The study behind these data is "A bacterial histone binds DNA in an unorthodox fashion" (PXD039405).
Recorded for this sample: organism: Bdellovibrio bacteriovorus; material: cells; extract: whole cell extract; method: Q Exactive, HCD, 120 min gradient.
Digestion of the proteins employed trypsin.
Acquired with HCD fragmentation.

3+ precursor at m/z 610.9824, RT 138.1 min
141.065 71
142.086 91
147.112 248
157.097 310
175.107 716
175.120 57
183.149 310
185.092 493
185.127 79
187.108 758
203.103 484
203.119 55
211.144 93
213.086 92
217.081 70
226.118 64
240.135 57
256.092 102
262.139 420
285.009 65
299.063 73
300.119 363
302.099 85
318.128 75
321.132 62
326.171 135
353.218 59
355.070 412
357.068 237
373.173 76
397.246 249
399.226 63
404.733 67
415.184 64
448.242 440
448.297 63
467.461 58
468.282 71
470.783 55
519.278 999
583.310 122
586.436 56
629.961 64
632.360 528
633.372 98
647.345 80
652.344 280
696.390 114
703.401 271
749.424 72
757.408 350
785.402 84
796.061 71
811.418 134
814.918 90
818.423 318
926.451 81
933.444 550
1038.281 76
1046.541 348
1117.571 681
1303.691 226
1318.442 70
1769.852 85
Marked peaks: 147.112 [y1], 262.139 [y2], 448.242 [y4], 519.278 [y5], 632.360 [y6], 703.401 [y7], 818.423 [y8], 933.444 [y9], 1046.541 [y10], 1117.571 [y11], 1303.691 [y12], 652.344 [y12^2+], 757.408 [y14^2+], 814.918 [y15^2+], 203.103 [b2], 318.128 [b3], 415.184 [b4], 785.402 [b7], 185.092 [b2-H2O], 300.119 [b3-H2O], 175.107 [a2], 183.149 [internal PL-CO], 185.127 [internal AL], 187.108 [internal SV], 211.144 [internal PL], 213.086 [internal DP], 217.081 [internal TD], 302.099 [internal DDA], 326.171 [internal DPL], 373.173 [internal ASVD], 397.246 [internal PLK[+58.0055]], 468.282 [internal PLK[+58.0055]A], 696.390 [internal PLK[+58.0055]ALD]
Candidate peptides:
1. TTDPLK[+58.0055]ALDDAIASVDK | 75%
2. something else | 25%